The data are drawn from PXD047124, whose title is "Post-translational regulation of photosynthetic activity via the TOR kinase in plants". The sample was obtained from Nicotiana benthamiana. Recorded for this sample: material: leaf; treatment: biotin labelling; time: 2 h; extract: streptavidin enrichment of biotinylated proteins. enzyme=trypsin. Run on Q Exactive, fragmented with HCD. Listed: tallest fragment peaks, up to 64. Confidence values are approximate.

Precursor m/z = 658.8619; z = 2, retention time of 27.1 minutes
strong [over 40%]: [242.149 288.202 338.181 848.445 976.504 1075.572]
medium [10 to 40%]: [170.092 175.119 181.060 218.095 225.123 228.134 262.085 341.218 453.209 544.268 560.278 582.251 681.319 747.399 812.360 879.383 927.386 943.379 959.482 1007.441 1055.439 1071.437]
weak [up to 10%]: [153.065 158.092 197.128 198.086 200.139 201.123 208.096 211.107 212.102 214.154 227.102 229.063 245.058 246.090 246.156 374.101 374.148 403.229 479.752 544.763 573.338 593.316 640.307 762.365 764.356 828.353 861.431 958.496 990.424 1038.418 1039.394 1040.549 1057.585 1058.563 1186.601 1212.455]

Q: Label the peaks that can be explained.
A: 158.092 is y1-NH3 | 175.119 is y1 | 200.139 is internal QV-CO | 214.154 is a2 | 225.123 is b2-NH3 | 228.134 is internal QV | 242.149 is b2 | 288.202 is y2 | 341.218 is b3 | 403.229 is y3 | 479.752 is y9-H2O++ | 573.338 is y5 | 593.316 is y11-H2O++ | 747.399 is y7 | 848.445 is y8 | 958.496 is y9-H2O | 959.482 is y9-NH3 | 976.504 is y9 | 1075.572 is y10 | 1186.601 is y11-NH3

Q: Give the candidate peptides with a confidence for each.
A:
1) LQVQTSSGLDLR | 99%

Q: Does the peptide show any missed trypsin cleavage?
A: Count: 0.